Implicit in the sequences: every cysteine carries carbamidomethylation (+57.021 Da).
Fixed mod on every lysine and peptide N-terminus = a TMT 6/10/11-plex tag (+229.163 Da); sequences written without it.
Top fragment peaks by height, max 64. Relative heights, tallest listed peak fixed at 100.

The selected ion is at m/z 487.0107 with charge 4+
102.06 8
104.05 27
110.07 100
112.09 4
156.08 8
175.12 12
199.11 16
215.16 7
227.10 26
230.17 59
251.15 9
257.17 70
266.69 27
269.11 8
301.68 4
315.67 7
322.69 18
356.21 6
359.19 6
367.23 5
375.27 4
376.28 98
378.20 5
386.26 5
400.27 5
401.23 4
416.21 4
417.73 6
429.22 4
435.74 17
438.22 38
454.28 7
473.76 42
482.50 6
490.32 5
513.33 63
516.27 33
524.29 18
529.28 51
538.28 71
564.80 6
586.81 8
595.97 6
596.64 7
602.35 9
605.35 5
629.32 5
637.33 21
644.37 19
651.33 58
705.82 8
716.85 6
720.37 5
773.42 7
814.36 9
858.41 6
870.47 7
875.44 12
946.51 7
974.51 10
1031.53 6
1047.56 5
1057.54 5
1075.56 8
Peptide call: RDESTGVTPEMHK, 99%
PTMs: only the fixed ones | Mass error: -0.2 ppm | Cleavages seen: 10 of 12 | Species: Gallus gallus | Precursor neutral mass: 1944.014 Da | Residues whose order the peaks leave open: R1-D2, T5-G6
Annotation:
102.06 8 imm E
104.05 27 imm M
110.07 100 imm H
112.09 4 imm R-NH3
156.08 8 ?
175.12 12 ?
199.11 16 internal TP
215.16 7 ?
227.10 26 internal PE
230.17 59 cleaved tag
251.15 9 b_2 2+
257.17 70 y_2 2+
266.69 27 ?
269.11 8 internal MH
301.68 4 ?
315.67 7 b_3 2+
322.69 18 y_3 2+
356.21 6 ?
359.19 6 b_4 2+
367.23 5 ?
375.27 4 ?
376.28 98 y_1
378.20 5 y_4-H2O 2+
386.26 5 ?
400.27 5 ?
401.23 4 ?
416.21 4 ?
417.73 6 ?
429.22 4 b_6-H2O 2+
435.74 17 y_5 2+
438.22 38 b_6 2+
454.28 7 ?
473.76 42 ?
482.50 6 precursor-H2O 4+
490.32 5 ?
513.33 63 y_2
516.27 33 ?
524.29 18 ?
529.28 51 b_8-H2O 2+
538.28 71 b_8 2+
564.80 6 ?
586.81 8 b_9 2+
595.97 6 ?
596.64 7 ?
602.35 9 a_3
605.35 5 ?
629.32 5 ?
637.33 21 ?
644.37 19 y_3
651.33 58 b_10 2+
705.82 8 ?
716.85 6 b_11 2+
720.37 5 ?
773.42 7 y_4
814.36 9 ?
858.41 6 b_6-NH3
870.47 7 y_5
875.44 12 b_6
946.51 7 a_7
974.51 10 b_7
1031.53 6 ?
1047.56 5 a_8
1057.54 5 b_8-H2O
1075.56 8 b_8

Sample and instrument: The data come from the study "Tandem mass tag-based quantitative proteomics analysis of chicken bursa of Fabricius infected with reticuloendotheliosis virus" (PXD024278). Derived from Gallus gallus. The study examines how reticuloendotheliosis virus infection changes the proteome of the chicken bursa of Fabricius over time. Uninfected control chickens were compared with chickens 7, 14, 21 and 28 days after intraperitoneal infection, three chickens per group, using TMT labelling with all groups pooled in each multiplexed set. The digesting enzyme was trypsin. Spectra from Q Exactive Plus, fragmentation method HCD.